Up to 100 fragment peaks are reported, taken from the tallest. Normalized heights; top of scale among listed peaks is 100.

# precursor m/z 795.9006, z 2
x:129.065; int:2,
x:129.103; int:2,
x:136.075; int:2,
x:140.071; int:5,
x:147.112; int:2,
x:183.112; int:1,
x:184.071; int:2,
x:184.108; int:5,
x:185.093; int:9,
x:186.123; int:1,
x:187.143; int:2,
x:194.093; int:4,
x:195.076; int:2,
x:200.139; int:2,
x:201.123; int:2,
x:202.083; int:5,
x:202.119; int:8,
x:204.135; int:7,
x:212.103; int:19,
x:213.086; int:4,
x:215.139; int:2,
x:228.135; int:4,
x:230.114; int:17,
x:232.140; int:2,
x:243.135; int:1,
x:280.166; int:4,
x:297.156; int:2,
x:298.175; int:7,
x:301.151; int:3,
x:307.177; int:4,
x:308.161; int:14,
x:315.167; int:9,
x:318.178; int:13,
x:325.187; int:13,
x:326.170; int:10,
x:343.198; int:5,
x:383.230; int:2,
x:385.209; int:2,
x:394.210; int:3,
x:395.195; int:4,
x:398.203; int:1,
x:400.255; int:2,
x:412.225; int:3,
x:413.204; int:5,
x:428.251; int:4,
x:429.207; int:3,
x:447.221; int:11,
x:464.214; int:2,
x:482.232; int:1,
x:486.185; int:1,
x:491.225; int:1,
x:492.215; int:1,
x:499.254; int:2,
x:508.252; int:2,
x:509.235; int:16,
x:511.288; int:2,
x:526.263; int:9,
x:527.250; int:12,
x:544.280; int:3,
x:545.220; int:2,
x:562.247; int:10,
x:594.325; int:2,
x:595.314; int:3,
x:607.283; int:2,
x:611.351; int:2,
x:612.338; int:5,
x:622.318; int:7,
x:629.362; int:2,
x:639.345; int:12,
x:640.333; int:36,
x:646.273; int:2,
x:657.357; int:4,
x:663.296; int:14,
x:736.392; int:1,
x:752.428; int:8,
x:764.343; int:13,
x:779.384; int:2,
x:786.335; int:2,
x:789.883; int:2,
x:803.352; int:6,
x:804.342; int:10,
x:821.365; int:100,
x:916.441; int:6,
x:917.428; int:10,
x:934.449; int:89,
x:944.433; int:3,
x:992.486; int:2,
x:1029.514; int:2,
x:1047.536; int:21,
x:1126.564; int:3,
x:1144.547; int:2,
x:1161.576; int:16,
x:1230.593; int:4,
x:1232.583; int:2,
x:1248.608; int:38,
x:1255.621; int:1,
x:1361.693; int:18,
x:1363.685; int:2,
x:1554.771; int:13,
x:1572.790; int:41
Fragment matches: y1 147.112, y2 204.135, y3 318.178, y4 447.221, y5 562.247, y6 663.296, y7 764.343, y8 821.365, y9 934.449, y10 1047.536, y11 1161.576, y12 1248.608, y13 1361.693, b2 230.114, b3 343.198, b6 657.357, y1-H2O 129.103, y2-H2O 186.123, y3-NH3 301.151, y4-H2O 429.207, y5-NH3 545.220, y6-NH3 646.273, y8-H2O 803.352, y8-NH3 804.342, y9-H2O 916.441, y9-NH3 917.428, y10-H2O 1029.514, y11-NH3 1144.547, y12-H2O 1230.593, b2-H2O 212.103, b2-NH3 213.086, b3-H2O 325.187, b3-NH3 326.170, b4-NH3 413.204, b5-H2O 526.263, b5-NH3 527.250, b6-H2O 639.345, b6-NH3 640.333, b7-H2O 752.428, b12-H2O 1255.621, a2 202.119, a6 629.362, internal IS-H2O 183.112, internal SN-H2O 184.071, internal TI-CO 187.143, internal NI-CO 200.139, internal IS 201.123, internal SN 202.083, internal TI 215.139, internal NI 228.135, internal ISN-H2O 297.156, internal ISN 315.167, internal ISNI 428.251
Assignment: QTISNIIGTTDENGK (high, 99%)
Modified residues: none; Matched intensity: 75%; Cleavages seen: 13 of 14; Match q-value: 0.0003; From protein: Phage tail sheath protein (HWQ14_08380, A0A7H8UCX9); Position in protein: 102-116; Species: Enterobacter cloacae; Order taken from the database: Q1-T2

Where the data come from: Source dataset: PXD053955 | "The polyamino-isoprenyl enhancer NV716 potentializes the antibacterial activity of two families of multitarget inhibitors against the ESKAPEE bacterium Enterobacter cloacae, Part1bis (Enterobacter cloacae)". The sample was prepared from Enterobacter cloacae. Recorded for this sample: strain: ATCC 23355; material: cell lysate; extract: streptavidin enrichment of click-labelled proteins. The protein sample was treated with trypsin for digestion. Measured on Q Exactive Plus. Fragment peaks have been charge-reduced to 1+ wherever their charge could be determined.